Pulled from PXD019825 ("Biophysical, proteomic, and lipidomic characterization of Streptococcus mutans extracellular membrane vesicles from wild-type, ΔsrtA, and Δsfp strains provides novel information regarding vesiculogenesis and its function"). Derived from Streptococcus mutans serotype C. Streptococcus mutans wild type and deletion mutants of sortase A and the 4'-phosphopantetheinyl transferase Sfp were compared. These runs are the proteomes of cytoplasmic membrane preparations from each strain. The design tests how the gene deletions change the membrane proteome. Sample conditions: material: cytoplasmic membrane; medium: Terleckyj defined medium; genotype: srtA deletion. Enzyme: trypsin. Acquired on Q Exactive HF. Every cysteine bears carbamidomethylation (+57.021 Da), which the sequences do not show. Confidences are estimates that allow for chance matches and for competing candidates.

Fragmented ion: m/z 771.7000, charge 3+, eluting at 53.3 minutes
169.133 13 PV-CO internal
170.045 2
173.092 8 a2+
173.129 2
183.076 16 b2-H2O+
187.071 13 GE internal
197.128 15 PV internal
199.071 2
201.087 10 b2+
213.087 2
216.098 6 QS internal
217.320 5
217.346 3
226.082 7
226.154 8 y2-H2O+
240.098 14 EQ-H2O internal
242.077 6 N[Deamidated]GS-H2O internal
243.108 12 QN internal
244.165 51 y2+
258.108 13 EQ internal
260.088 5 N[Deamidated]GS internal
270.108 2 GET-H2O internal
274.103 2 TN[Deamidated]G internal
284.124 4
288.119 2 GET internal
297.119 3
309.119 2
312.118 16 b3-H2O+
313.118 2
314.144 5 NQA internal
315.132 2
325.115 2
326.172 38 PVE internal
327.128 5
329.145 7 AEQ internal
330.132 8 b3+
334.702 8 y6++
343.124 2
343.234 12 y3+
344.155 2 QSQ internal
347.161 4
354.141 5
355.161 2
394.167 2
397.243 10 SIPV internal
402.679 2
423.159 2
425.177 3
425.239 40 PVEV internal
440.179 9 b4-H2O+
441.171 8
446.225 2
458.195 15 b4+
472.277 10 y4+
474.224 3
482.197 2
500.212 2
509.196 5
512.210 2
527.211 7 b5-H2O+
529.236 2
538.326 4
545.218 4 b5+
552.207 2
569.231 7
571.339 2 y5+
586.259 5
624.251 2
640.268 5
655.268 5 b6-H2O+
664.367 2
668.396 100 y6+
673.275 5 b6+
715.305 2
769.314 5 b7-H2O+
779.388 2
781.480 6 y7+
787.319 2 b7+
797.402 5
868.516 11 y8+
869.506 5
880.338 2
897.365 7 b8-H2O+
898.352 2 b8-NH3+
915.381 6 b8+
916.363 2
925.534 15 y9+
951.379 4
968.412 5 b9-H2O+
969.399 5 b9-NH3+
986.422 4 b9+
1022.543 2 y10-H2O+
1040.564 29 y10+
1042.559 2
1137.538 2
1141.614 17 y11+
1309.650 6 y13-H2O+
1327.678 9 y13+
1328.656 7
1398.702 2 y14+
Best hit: EAEQSQNQAGETN[Deamidated]GSIPVEVPK
How sure: near certain, 99%
Modified residues: deamidation on N13 | Chemical formula: C95H153N27O40 | Theoretical neutral mass: 2312.0768 Da | Mass error: +0.6 ppm | Intensity explained: 81% | From protein: Cell surface antigen I/II (spaP, P23504) | Protein's organism: Streptococcus mutans | Neutral mass: 2312.078 Da